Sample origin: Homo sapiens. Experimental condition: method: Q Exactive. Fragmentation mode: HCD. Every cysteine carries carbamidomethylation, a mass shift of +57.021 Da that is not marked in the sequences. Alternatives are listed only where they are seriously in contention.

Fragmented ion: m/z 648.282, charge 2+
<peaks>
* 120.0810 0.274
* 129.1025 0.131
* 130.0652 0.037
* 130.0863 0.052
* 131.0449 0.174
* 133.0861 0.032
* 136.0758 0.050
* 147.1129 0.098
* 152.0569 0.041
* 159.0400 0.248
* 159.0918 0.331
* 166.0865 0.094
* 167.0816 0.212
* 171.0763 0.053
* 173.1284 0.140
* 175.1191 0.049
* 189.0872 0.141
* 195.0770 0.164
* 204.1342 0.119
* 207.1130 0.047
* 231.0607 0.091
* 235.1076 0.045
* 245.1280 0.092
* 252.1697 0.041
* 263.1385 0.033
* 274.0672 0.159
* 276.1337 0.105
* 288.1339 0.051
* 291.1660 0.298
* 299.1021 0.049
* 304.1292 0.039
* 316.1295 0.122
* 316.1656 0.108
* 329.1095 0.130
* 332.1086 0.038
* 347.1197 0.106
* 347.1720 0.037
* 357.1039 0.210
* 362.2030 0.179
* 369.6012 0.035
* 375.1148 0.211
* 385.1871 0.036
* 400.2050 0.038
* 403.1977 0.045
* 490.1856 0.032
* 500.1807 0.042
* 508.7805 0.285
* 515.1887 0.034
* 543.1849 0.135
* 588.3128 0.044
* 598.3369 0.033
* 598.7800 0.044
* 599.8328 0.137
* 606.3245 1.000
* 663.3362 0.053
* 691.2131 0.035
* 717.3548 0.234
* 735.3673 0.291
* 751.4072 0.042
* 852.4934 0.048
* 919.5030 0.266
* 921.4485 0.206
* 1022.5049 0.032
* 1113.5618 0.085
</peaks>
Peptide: [Carbamyl]-DDTWEPFASGK, 0.99
Chemical formula: C57H78N14O21; Theoretical neutral mass: 1294.5466 Da; Intensity explained: 63%; Cleavages seen: 9 of 10; Source protein: Transthyretin (TTR, P02766); Position in protein: 58-68; Protein's organism: Homo sapiens; Precursor neutral mass: 1294.549 Da; Order taken from the database: P6-F7
Peaks accounted for: {"y1": 147.1129, "y2": 204.1342, "y3": 291.1660, "y4": 362.2030, "y6": 606.3245, "y7": 735.3673, "y8": 921.4485, "b1": 159.0400, "b2": 274.0672, "b3": 375.1148, "y1-H2O": 129.1025, "y1-NH3": 130.0863, "y6-H2O": 588.3128, "y7-H2O": 717.3548, "b3-H2O": 357.1039, "b4-H2O": 543.1849, "a1": 131.0449, "a3": 347.1197, "int PF": 245.1280, "int TW": 288.1339, "int WE": 316.1295, "int PFA": 316.1656, "int PFAS": 403.1977, "imm F": 120.0810, "imm W": 159.0918}